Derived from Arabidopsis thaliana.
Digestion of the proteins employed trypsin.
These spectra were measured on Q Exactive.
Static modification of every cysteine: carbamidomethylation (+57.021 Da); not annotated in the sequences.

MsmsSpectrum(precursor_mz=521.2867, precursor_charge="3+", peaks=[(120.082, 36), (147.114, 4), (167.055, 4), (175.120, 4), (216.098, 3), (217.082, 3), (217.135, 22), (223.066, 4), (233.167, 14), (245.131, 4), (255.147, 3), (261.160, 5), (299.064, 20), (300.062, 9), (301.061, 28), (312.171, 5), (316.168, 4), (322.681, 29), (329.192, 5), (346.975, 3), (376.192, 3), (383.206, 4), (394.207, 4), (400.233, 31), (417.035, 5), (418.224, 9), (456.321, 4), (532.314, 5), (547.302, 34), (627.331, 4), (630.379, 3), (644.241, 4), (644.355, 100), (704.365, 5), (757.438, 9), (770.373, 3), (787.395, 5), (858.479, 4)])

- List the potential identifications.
  FLDTNLTIPFAGPR [0.99]

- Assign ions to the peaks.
  immonium F = 120.082; y_1 = 175.120; TN internal = 216.098; DT internal = 217.082; PF-CO internal = 217.135; a_2 = 233.167; PF internal = 245.131; y_2-NH3 = 255.147; b_2 = 261.160; y_3-NH3 = 312.171; PFA internal = 316.168; y_6 2+ = 322.681; y_3 = 329.192; b_3 = 376.192; y_4-NH3 = 383.206; y_4 = 400.233; y_5 = 547.302; y_6-NH3 = 627.331; y_6 = 644.355; b_6 = 704.365; y_7 = 757.438; b_7-H2O = 787.395; y_8 = 858.479

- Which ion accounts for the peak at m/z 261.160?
  The peak at m/z 261.160 comes from b_2, that is, the first 2 residues (FL), charge 1+.

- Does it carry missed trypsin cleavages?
  None.

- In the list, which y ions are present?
  y1, y3, y4, y5, y6, y7 and y8.

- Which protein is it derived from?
  (thale cress) hypothetical protein (AT9943_LOCUS7852, A0A7G2EEC1), residues 259 to 272; number of other genes with the same peptide: 4.